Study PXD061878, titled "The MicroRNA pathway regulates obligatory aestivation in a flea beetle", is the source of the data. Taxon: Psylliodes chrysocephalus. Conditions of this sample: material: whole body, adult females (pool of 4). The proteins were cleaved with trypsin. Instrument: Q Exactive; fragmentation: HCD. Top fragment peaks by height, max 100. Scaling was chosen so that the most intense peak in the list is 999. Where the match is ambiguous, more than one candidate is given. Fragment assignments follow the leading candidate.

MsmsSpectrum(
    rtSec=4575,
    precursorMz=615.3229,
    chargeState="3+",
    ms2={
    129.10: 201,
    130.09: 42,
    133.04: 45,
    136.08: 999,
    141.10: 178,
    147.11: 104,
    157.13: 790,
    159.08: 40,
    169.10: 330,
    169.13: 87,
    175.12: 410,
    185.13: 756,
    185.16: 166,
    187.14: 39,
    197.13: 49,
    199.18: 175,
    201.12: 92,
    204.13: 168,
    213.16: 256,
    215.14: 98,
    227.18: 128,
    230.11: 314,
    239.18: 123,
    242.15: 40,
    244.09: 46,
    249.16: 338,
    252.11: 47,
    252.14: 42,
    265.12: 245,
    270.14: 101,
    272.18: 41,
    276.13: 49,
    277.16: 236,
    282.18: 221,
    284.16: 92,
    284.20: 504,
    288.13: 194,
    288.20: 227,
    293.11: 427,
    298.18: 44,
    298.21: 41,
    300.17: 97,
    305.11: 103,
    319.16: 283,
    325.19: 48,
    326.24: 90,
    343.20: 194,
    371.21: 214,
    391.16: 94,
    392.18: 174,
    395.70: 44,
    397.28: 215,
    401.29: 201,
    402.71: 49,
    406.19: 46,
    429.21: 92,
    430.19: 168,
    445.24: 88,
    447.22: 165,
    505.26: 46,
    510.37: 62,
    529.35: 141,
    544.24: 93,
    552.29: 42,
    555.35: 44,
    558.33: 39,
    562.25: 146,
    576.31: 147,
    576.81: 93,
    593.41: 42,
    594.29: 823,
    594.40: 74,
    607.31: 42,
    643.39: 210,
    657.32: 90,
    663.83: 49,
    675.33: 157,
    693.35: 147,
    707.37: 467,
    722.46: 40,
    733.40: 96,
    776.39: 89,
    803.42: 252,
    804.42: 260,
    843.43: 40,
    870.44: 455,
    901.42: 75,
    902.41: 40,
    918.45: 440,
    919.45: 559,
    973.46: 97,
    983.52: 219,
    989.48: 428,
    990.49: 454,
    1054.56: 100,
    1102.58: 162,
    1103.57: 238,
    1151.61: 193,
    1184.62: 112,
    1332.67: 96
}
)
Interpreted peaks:
- 129.10: y1-H2O
- 130.09: y1-NH3
- 136.08: Imm-Y
- 147.11: y1
- 204.13: y2
- 265.12: a2
- 282.18: internal-IPA
- 293.11: b2
- 319.16: y3
- 391.16: internal-FQD
- 392.18: b3
- 429.21: y4-H2O
- 430.19: y4-NH3
- 445.24: internal-PALY
- 447.22: y4
- 562.25: b5-H2O
- 576.31: y10++
- 594.29: y5
- 675.33: b6-H2O
- 693.35: b6
- 707.37: y6
- 843.43: b8-H2O
- 870.44: y7
- 983.52: y8
- 1054.56: y9
- 1151.61: y10
Candidate: YEVSTIPALYIFQDGK - 0.99
Modified residues: none
Molecular formula: C87H130N18O26
Theoretical neutral mass: 1842.9404 Da
Bond coverage: 12 of 15
Protein match: Thioredoxin domain-containing protein (PSYICH_LOCUS1583, A0A9P0G7Z7)
Residues: 97-112
Residues whose order the peaks leave open: Y1-E2, S4-I6
Likely interfering peptide: ALVLLTQLADC[Carbamidomethyl]NQLLR [z=3] - y1 175.12, b2 185.13, b3 284.20, y2 288.20, b4 397.28, y3 401.29, y4 529.35, y5 643.39, y6 803.42, y7 918.45, y8 989.48